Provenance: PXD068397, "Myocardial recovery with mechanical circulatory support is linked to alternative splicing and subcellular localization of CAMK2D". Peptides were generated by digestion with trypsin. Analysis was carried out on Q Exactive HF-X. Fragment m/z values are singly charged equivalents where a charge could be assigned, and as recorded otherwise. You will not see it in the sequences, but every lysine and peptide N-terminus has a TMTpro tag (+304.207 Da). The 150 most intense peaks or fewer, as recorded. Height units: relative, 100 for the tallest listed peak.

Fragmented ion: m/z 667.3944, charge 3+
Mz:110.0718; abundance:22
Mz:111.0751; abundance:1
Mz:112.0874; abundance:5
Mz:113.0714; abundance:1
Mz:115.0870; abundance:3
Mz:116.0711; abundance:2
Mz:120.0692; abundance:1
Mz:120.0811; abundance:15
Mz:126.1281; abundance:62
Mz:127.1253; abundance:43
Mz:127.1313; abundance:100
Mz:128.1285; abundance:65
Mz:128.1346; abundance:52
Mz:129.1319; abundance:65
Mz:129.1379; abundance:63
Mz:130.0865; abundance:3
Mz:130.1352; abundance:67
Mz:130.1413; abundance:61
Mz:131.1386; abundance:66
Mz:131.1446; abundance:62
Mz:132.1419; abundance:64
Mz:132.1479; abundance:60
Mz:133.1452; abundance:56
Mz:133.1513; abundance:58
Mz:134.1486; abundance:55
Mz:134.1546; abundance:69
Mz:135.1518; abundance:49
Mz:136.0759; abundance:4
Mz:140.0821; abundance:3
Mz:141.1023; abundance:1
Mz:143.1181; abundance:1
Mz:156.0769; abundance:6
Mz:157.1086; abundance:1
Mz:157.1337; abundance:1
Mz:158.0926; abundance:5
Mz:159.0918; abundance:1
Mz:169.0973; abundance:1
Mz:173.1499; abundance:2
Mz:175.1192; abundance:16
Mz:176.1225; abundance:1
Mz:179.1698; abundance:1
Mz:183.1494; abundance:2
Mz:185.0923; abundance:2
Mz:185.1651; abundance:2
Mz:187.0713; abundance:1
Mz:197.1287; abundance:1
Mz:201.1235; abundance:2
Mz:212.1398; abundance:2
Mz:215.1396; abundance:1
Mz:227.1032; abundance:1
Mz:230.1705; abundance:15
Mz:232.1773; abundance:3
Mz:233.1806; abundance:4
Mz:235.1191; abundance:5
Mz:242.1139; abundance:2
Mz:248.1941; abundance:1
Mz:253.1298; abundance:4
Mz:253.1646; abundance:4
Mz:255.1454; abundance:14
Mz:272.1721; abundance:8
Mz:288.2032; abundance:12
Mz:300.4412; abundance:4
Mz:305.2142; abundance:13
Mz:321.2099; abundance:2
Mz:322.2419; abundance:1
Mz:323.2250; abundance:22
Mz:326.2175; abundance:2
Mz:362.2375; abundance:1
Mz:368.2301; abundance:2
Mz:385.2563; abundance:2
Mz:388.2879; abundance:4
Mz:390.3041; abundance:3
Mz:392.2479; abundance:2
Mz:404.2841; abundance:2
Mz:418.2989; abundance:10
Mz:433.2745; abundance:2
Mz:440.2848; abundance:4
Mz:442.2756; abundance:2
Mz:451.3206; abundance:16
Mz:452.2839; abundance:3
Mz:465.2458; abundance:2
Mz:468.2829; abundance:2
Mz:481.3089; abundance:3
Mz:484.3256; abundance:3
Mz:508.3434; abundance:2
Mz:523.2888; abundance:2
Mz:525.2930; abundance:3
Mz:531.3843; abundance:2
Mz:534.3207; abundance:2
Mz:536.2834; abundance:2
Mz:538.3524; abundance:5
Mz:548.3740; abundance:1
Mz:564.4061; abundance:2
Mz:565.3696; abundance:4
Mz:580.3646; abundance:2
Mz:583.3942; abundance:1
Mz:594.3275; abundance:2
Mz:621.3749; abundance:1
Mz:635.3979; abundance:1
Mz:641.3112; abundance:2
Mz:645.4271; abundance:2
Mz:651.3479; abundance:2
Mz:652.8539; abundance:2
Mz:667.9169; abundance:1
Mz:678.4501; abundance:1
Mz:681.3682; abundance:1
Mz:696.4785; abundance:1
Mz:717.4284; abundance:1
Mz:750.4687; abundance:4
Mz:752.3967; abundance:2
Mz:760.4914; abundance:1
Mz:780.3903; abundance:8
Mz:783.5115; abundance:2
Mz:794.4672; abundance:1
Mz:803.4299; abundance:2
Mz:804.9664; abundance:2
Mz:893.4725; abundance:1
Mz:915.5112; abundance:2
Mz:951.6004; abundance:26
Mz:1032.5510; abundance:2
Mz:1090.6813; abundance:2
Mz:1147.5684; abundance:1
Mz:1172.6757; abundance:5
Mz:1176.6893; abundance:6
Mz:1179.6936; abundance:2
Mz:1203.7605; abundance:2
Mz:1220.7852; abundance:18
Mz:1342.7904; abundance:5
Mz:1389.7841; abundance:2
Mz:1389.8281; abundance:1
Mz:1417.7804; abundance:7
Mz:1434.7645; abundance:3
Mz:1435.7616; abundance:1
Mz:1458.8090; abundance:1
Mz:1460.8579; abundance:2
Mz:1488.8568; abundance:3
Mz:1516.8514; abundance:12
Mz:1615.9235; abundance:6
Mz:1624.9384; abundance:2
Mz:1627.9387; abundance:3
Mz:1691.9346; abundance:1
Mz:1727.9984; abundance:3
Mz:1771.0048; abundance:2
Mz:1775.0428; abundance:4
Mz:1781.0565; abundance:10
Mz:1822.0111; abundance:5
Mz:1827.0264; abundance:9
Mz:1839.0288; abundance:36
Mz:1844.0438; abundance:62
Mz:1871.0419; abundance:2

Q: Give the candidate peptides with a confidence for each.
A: SMAGELRPASLVVLPR
Match confidence: 99%
Could also be: none in contention

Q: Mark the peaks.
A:
127.1313	reporter
134.1546	reporter
130.1352	reporter
131.1386	reporter
128.1285	reporter
129.1319	reporter
132.1419	reporter
129.1379	reporter
126.1281	reporter
131.1446	reporter
130.1413	reporter
132.1479	reporter
133.1513	reporter
133.1452	reporter
134.1486	reporter
128.1346	reporter
135.1518	reporter
127.1253	reporter
951.6004	y9
1220.7852	y11
175.1192	y1
255.1454	y2-17
305.2142	intact tag
1516.8514	b12
272.1721	y2
780.3903	b5
1417.7804	b11
1615.9235	b13
158.0926	y1-17
112.0874	imm. R-17
1488.8568	a12
484.3256	y4
525.2930	b7^2
651.3479	b4
523.2888	b2
1389.7841	a11
1203.7605	y11-17
468.2829	PASLV internal
1460.8579	y14-17
392.2479	b1
1090.6813	y10-17
783.5115	y7
652.8539	b10^2
1032.5510	b7-17
752.3967	a5
594.3275	b3
804.9664	y15^2
385.2563	y3
368.2301	y3-17
1389.8281	y13-17
696.4785	y6
157.1086	y1-18
893.4725	b6
583.3942	y5
176.1225	y1 isotope

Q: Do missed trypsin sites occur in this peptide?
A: No site was missed.

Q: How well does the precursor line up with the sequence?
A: Calculated m/z 667.3930 implies an error of +2.0 ppm.

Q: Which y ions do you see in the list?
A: y1, y2, y3, y4, y5, y6, y7, y9, y11 and y15.

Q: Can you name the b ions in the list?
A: b1, b2, b3, b4, b5, b6, b7, b10, b11, b12 and b13.